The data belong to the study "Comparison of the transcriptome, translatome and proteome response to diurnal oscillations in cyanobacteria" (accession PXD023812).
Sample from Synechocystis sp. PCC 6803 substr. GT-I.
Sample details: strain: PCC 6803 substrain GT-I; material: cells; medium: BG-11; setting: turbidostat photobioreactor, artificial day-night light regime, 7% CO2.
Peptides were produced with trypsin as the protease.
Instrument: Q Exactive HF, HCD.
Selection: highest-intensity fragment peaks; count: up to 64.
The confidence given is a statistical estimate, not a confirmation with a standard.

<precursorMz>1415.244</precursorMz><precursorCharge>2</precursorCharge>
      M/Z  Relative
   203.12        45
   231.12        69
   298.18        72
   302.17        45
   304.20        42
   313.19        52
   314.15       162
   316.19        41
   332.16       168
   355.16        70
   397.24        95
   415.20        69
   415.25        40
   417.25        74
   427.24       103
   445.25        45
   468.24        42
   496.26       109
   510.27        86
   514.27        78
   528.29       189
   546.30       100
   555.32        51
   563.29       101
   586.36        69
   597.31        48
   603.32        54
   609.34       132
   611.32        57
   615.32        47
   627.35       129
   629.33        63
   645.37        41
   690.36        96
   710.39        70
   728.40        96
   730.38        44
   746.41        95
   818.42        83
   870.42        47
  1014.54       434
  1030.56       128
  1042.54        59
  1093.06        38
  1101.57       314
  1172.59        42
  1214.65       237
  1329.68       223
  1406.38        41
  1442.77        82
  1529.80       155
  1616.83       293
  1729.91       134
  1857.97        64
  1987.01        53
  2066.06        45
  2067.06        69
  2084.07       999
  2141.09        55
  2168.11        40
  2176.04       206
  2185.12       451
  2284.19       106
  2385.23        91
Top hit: MVTITVTPEQLSSLDLSPVQSWLER, almost certain, 99%
Chemical formula: C125H205N31O41S
Calculated mass: 2828.4630 Da
Matched intensity: 78%
Bonds covered: 20 of 24
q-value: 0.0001
Protein: Slr1097 protein (slr1097, P72741)
Location: 1-25
Observed mass: 2828.473 Da
Labelled peaks: {"203.12": "a2", "231.12": "b2", "298.18": "int. VTP", "302.17": "int. TVT", "314.15": "b3-H2O", "316.19": "int. TIT", "332.16": "b3", "355.16": "int. PEQ", "397.24": "int. LSPV", "415.25": "int. VTIT", "417.25": "y3", "427.24": "b4-H2O", "445.25": "b4", "468.24": "int. PEQL", "528.29": "b5-H2O", "546.30": "b5", "603.32": "y4", "627.35": "b6-H2O", "645.37": "b6", "690.36": "y5", "728.40": "b7-H2O", "746.41": "b7", "818.42": "y6", "1014.54": "y8", "1042.54": "y18++", "1093.06": "y19++", "1101.57": "y9", "1214.65": "y10", "1329.68": "y11", "1442.77": "y12", "1529.80": "y13", "1616.83": "y14", "1729.91": "y15", "1857.97": "y16", "1987.01": "y17", "2066.06": "y18-H2O", "2067.06": "y18-NH3", "2084.07": "y18", "2185.12": "y19", "2284.19": "y20", "2385.23": "y21"}
Probably mixed in: VNVIEVPNADADAALMAEYIGQQLER [z=2] - b3 313.19, b5 555.32, y6 730.38, y20 2176.04